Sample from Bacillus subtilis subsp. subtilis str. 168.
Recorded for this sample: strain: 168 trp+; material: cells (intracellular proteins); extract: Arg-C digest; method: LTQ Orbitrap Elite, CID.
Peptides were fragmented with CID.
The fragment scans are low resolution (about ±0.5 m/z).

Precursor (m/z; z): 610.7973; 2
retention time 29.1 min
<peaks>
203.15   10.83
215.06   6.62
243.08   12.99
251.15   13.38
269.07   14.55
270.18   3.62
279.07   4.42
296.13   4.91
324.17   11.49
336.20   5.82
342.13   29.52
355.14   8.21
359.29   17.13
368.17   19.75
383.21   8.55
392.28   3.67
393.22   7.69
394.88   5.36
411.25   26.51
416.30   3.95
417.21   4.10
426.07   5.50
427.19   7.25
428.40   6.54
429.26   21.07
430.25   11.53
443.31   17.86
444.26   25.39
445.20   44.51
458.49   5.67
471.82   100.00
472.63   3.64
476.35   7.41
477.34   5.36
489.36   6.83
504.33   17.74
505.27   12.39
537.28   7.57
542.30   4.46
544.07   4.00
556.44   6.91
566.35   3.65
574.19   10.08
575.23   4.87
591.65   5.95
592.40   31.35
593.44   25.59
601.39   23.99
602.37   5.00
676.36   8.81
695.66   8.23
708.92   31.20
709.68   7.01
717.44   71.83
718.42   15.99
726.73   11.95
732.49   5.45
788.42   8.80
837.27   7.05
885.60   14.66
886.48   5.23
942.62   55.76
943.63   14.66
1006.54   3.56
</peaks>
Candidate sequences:
  FMGPAPMSQVR (prob. 99%)
Calculated monoisotopic mass: 1219.5842 Da; Precursor mass error: -3.4 ppm; Share of listed intensity explained: 45%; Cleavages seen: 6 of 10; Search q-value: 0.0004; Source protein: Succinate dehydrogenase iron-sulfur subunit (sdhB, P08066); Position in protein: 174-184; Organism: Bacillus subtilis; Measured neutral mass: 1219.580 Da
Annotated peaks:
a2 251.15
b2 279.07
b3 336.20
y6(2+) 359.29
y7(2+) 394.88
b4-NH3 416.30
y8(2+) 443.31
y9(2+) 471.82
a5 476.35
y4 489.36
b5 504.33
b6 601.39
y6 717.44
y6 iso1 718.42
b7 732.49
y7 788.42
y8 885.60
y8 iso1 886.48
y9 942.62
y9 iso1 943.63